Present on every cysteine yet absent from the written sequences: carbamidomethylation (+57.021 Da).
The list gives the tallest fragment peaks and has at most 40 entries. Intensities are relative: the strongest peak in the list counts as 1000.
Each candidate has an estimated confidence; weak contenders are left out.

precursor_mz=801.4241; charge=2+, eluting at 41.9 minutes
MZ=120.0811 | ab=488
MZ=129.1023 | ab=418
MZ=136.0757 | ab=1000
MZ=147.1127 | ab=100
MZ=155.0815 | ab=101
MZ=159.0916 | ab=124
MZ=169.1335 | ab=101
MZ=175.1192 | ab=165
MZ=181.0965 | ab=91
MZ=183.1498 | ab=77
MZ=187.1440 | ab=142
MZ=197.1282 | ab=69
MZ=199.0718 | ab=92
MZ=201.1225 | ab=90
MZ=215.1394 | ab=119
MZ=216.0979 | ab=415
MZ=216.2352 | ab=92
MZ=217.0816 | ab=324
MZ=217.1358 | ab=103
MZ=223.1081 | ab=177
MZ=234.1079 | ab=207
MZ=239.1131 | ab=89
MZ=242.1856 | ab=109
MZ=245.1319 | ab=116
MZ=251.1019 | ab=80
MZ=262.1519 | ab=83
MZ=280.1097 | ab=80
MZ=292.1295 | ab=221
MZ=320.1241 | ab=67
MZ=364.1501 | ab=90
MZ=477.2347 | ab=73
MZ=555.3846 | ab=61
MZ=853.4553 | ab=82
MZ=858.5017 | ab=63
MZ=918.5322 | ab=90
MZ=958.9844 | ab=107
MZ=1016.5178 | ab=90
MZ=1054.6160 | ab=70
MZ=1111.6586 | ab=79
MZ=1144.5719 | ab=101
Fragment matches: y2 +QS (234.11), b2 +LK (242.19), b5 +TIV (555.38), b8 +TDF (918.53), y2-18 (216.10), y2-17 (217.08), TI-28 internal (187.14), TI-18 internal (197.13), VT internal (201.12), TI internal (215.14), SY-28 internal (223.11), SY internal (251.10), YQ internal (292.13), TDF internal (364.15), TDFL internal (477.23), imm. F (120.08), imm. Y (136.08)
Proposed sequence: LKTIVTDFLSSYQS, 0.90
Mods: none
Chemical formula: C73H116N16O24
Calculated mass: 1600.8348 Da
Mass error: -0.7 ppm
Intensity explained: 60%
Backbone bonds with an ion: 4 of 13
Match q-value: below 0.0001
Species: Echinococcus multilocularis
Neutral mass: 1600.834 Da

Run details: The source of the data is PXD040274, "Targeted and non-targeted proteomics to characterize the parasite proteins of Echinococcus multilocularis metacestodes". In terms of species, the sample is from Echinococcus multilocularis. Conditions of this sample: material: metacestode vesicle tissue; method: nanoLC C18, Q Exactive, data-dependent label-free. The protease used was trypsin. The method of fragmentation was HCD.